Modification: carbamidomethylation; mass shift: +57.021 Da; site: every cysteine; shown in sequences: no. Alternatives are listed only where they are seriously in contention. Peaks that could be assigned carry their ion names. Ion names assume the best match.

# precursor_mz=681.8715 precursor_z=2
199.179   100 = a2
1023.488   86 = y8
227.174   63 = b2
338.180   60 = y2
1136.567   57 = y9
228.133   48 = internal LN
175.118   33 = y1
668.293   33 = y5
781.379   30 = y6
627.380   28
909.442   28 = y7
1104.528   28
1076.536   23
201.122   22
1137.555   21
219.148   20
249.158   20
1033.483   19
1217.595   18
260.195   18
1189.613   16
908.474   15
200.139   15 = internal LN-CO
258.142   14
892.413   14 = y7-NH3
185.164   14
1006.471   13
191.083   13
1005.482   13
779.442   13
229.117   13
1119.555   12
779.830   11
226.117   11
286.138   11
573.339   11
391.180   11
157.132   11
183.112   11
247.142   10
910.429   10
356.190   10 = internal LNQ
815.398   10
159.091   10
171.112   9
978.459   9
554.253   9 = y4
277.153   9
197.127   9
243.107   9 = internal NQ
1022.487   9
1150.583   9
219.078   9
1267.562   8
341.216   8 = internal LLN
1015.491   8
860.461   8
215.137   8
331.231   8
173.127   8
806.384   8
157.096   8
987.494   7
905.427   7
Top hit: LLLNQLNTDYR (confidence 99%)
Molecular formula: C60H99N17O19; Calculated mass: 1361.7303 Da; Error: -1.4 ppm; Explained intensity: 50%

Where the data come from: Digestion: trypsin. The instrument was Q Exactive, and the fragmentation method was HCD.